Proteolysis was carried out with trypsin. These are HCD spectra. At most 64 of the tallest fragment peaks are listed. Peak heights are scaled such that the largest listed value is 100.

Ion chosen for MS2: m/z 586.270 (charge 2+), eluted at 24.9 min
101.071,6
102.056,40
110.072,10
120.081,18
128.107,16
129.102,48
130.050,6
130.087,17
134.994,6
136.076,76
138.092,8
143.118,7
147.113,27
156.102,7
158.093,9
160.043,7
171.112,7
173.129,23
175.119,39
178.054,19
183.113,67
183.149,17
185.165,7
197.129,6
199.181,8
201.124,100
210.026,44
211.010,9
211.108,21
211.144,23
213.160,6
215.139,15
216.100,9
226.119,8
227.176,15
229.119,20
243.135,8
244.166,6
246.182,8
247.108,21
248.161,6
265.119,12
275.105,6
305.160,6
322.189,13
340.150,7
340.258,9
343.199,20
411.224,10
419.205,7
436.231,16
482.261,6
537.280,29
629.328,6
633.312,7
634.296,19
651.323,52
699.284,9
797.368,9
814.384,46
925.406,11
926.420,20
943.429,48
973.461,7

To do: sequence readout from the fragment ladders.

The neutral mass is 1170.525 Da for the 2+ precursor at m/z 586.270.

Here is the y series, read from the C-terminus and starting from water plus a proton (19.018):
y1 175.119: +156.101 = R
y2 322.189: +147.070 = F
y3 436.231: +114.042 = N
y4 537.280: +101.049 = T
y5 651.323: +114.043 = N
y6 814.384: +163.061 = Y
y7 943.429: +129.045 = E
Step from the last y ion to MH+: 228.10 = a gap that may be D + L/I, or E + V, or M + P, or N + N (this step gives no order)

What the steps support is (228.10 Da)EYNTNFR; they leave the rest open.

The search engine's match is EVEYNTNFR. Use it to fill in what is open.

The gap of 228.10 is EV, calculated 228.111.
Whole peptide: calculated 1170.531 Da, measured 1170.525.

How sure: 99%
Assigned peaks: 201.124 a2; 136.076 imm Y; 651.323 y5; 943.429 y7; 814.384 y6; 102.056 a1; 175.119 y1; 537.280 y4; 211.108 b2-H2O; 229.119 b2; 634.296 y5-NH3; 120.081 imm F; 436.231 y3; 322.189 y2; 216.100 internal NT; 158.093 y1-NH3; 419.205 y3-NH3; 340.150 b3-H2O; 633.312 y5-H2O; 305.160 y2-NH3